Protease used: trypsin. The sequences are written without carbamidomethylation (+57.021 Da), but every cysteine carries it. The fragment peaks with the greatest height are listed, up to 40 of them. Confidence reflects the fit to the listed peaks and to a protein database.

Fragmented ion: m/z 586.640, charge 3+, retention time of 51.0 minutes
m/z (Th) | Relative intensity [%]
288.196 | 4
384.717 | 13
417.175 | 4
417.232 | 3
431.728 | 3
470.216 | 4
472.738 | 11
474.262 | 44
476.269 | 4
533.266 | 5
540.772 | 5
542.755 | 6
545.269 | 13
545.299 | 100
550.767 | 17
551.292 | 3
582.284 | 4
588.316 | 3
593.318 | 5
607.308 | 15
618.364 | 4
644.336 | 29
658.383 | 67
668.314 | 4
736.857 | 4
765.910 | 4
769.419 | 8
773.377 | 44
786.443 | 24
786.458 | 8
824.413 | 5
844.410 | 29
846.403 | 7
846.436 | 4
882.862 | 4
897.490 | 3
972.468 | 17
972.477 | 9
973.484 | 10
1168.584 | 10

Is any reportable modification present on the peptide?
No, none to report.

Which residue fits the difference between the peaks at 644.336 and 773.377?
Peak-to-peak difference 129.041; matches glutamate (E), residue mass 129.043.

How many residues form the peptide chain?
A total of 16 residues.

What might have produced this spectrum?
KPGFDVEAQQLAGELR
Confidence in the match: very strong, 99%
Other contenders: n/a

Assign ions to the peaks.
288.196 y2+; 384.717 y7-H2O++; 417.175 int. PGFD; 474.262 y4+; 545.269 b5+; 545.299 y5+; 550.767 b10++; 607.308 b11++; 644.336 b6+; 658.383 y6+; 769.419 y7-NH3+; 773.377 b7+; 786.443 y7+; 844.410 b8+; 972.477 b9+; 973.484 b9+ iso1